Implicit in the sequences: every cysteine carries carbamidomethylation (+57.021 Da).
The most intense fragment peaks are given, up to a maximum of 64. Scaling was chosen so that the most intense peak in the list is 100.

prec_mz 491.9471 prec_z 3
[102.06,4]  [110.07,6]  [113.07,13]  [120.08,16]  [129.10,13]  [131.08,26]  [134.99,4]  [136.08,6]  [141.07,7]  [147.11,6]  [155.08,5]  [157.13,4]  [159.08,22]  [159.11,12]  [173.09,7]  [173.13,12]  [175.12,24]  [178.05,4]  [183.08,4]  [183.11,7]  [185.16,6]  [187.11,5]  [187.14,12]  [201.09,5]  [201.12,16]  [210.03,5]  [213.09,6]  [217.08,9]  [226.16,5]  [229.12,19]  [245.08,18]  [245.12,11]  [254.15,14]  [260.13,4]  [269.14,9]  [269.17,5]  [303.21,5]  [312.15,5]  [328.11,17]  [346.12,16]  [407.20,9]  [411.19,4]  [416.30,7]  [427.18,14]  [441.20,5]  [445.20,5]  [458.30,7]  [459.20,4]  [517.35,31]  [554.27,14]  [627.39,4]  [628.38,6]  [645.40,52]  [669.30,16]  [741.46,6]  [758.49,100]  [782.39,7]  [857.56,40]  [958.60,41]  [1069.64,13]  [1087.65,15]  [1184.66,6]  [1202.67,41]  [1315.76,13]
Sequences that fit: {"GTLDETVLQTLKR": "99%"}
Modifications: none
Precursor mass error: -0.3 ppm
Matched intensity: 70%
Backbone bonds with an ion: 11 of 12
Measured neutral mass: 1472.819 Da
Peak labels:
y(6): 758.49
y(5): 645.40
y(8): 958.60
y(10): 1202.67
y(7): 857.56
y(4): 517.35
a(2): 131.08
y(1): 175.12
b(2): 159.08
internal-LD: 229.12
internal-DE: 245.08
internal-DET-H2O: 328.11
internal-TV: 201.12
internal-DET: 346.12
y(9): 1087.65
b(3)-H2O: 254.15
y(9)-H2O: 1069.64
y(11): 1315.76
internal-TV-CO: 173.13
internal-DE-CO: 217.08
b(2)-H2O: 141.07
internal-TV-H2O: 183.11
y(3): 416.30
y(5)-NH3: 628.38
y(10)-H2O: 1184.66
y(6)-NH3: 741.46
y(2): 303.21
internal-TLDE: 459.20
y(5)-H2O: 627.39
immonium E: 102.06

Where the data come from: Organisms in this study: Chlamydomonas reinhardtii and Saccharomyces cerevisiae. Recorded for this sample: material: cell lysate; medium: full medium with 2% glucose; extract: GFP-Trap co-immunoprecipitation, on-bead tryptic digest. Proteins were digested with trypsin. What were the spectra measured on? Q Exactive HF. Multiply charged fragments may be listed at their singly charged m/z, since the data were charge-deconvoluted.